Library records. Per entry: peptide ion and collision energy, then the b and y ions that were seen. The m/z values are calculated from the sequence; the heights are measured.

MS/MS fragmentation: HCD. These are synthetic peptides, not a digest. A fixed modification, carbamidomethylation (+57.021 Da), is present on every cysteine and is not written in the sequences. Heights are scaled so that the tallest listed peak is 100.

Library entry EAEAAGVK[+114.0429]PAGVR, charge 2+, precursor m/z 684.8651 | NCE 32
```text
• 175.119 7 y1
• 201.087 27 b2
• 330.130 14 b3
• 331.209 5 y3
• 371.222 4 y6^2+
• 401.167 7 b4
• 420.756 3 y7^2+
• 449.267 5 y8^2+
• 484.785 7 y9^2+
• 499.299 65 y5
• 529.225 7 b6
• 741.437 47 y6
• 840.505 20 y7
• 897.526 100 y8
• 968.564 59 y9
• 1039.601 30 y10
• 1168.643 8 y11
```

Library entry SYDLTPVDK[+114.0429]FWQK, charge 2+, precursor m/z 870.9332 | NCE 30
```text
• 147.113 3 y1
• 251.103 10 b2
• 275.171 3 y2
• 366.130 52 b3
• 461.251 5 y3
• 479.214 8 b4
• 580.261 15 b5
• 581.306 18 y8^2+
• 608.319 5 y4
• 631.830 7 y9^2+
• 850.457 7 y5
• 965.484 9 y6
• 1064.552 4 y7
• 1161.605 100 y8
• 1262.653 19 y9
• 1375.737 2 y10
• 1490.764 3 y11
```

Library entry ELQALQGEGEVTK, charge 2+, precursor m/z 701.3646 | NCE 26
```text
• 147.113 14 y1
• 243.134 8 b2
• 248.160 32 y2
• 347.229 16 y3
• 371.193 27 b3
• 424.211 57 y8^2+
• 442.230 27 b4
• 533.293 19 y5
• 555.314 24 b5
• 580.301 27 y11^2+
• 662.336 11 y6
• 683.372 19 b6
• 719.357 100 y7
• 847.416 68 y8
• 960.500 65 y9
• 1031.537 70 y10
• 1154.569 8 b11
• 1159.595 16 y11
```

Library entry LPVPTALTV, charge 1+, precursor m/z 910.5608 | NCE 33
```text
• 211.144 48 b2
• 219.134 18 y2
• 310.213 25 b3
• 332.218 3 y3
• 403.255 3 y4
• 407.265 10 b4
• 504.303 1 y5
• 508.313 7 b5
• 579.350 42 b6
• 601.356 100 y6
• 692.434 15 b7
• 700.424 4 y7
• 793.482 4 b8
• 797.477 4 y8
```

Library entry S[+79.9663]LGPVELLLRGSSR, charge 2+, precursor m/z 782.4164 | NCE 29
```text
• 175.119 6 y1
• 262.151 2 y2
• 406.204 6 y4
• 451.283 9 y8^2+
• 515.804 4 y9^2+
• 613.864 16 y11^2+
• 642.375 54 y12^2+
• 675.390 2 y6
• 698.917 100 y13^2+
• 776.359 2 b7
• 788.474 2 y7
• 901.558 2 y8
• 1158.628 2 b10
```

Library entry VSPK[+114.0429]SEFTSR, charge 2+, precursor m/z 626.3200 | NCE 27
```text
• 187.108 2 b2
• 510.267 1 y4
• 533.270 100 y8^2+
• 576.786 9 y9^2+
• 726.342 5 y6
• 968.480 2 y7
• 1065.532 7 y8
```